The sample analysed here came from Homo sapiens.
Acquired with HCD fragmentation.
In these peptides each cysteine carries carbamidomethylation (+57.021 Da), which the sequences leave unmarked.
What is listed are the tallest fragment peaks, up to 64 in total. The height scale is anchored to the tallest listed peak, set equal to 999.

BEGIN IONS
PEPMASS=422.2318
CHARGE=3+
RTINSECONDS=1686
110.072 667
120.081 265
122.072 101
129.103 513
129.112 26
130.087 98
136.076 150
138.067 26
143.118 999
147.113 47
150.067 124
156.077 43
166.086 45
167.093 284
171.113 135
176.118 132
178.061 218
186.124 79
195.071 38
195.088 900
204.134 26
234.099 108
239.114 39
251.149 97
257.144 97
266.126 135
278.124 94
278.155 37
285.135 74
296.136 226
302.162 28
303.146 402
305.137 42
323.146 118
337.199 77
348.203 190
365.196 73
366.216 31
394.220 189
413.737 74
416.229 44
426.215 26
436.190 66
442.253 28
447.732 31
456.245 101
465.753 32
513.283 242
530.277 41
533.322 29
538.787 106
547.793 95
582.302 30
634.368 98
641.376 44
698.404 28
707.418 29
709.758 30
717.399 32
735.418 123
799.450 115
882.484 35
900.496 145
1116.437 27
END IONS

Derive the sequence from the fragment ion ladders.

In neutral form, the 3+ precursor at m/z 422.2318 has a mass of 1263.674 Da.

The y ladder begins at 19.018 (water plus a proton) and is read from the C-terminus:
y1 166.086: +147.068 = F
y2 303.146: +137.060 = H
y3 416.229: +113.083 = L/I
y4 513.283: +97.054 = P
y5 641.376: +128.093 = K
y6 698.404: +57.028 = G
y7 799.450: +101.046 = T
y8 900.496: +101.046 = T
What remains between the final y ion and the whole peptide (MH+)? 364.18 = an unassigned stretch

The b series is read from the N-terminus and starts from a proton (1.007):
b2 171.113: +170.106 = possibly A + V, or G + L/I (order not shown)
b4 365.196: +194.083 = possibly G + H (order not shown)

These singly charged ions give only part of the sequence: [gap 170.106][gap 194.083]TTGKPLHF. L is written for L/I.

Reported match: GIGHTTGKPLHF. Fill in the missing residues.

170.106 = GI (calculated 170.106)
194.083 = GH (calculated 194.080)
Whole peptide: calculated 1263.672 Da, measured 1263.674.

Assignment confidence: 99%
Fragment assignments:
- y1, 166.09
- y2, 303.15
- y3, 416.23
- y4, 513.28
- y4^2, 257.14
- y5, 641.38
- y6, 698.40
- y7, 799.45
- y8, 900.50
- y10^2, 547.79
- b2, 171.11
- b4, 365.20
- y2-H2O, 285.14
- y8-H2O, 882.48
- y10-H2O^2, 538.79
- a2, 143.12
- a4, 337.20
- internal-GH-CO, 167.09
- internal-GK, 186.12
- internal-GH, 195.09
- internal-HT, 239.11
- internal-LH, 251.15
- internal-GHT-H2O, 278.12
- internal-GHT, 296.14
- internal-PLH, 348.20
- H immonium, 110.07
- F immonium, 120.08